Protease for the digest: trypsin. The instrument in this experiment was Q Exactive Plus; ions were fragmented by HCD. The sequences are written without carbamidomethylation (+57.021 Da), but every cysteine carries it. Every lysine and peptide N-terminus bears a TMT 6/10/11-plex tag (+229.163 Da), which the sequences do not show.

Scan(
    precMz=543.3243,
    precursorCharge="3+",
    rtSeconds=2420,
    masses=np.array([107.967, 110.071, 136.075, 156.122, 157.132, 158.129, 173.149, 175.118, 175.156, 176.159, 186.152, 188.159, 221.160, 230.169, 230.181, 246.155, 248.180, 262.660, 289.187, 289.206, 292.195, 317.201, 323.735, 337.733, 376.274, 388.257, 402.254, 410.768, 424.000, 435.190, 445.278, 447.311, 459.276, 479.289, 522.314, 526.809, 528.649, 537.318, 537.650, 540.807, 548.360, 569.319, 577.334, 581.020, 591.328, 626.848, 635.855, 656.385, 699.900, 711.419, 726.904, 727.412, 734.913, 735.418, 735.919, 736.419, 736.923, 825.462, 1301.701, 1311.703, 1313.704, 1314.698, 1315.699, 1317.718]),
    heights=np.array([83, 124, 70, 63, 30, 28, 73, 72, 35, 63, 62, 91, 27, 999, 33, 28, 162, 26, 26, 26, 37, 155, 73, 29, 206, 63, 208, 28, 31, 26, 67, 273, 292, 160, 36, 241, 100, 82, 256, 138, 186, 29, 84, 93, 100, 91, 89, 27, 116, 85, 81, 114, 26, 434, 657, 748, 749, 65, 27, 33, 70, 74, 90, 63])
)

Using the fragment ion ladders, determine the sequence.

The neutral mass calculated from the precursor m/z 543.3243 and charge 3+ is 1626.951 Da.

y ladder (C-terminus first), start = water + proton (19.018):
y1 376.274: +357.256 = K(+229.16)
y2 447.311: +71.037 = A
y3 548.360: +101.049 = T
y4 711.419: +163.059 = Y
y5 825.462: +114.043 = N
End of the y ladder to MH+: 802.50 = a stretch that the mass alone does not identify

That gives <gap 802.50>NYTAK; these steps do not settle the rest.

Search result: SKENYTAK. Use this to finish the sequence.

(+229.16)-SK(+229.16)E accounts for the 802.50 gap (calc. 802.495).
Calculated mass 1626.955 Da; observed 1626.951 Da.

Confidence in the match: very high, 99%
Ions assigned: 376.274: y(1), 447.311: y(2), 548.360: y(3), 711.419: y(4), 825.462: y(5), 656.385: y(7)^2, 317.201: b(1), 337.733: b(2)^2, 402.254: b(3)^2, 459.276: b(4)^2, 540.807: b(5)^2, 591.328: b(6)^2, 626.848: b(7)^2, 289.206: a(1), 537.318: p-H2O^3, 537.650: p-NH3^3, 136.075: immonium Y, 230.169: whole tag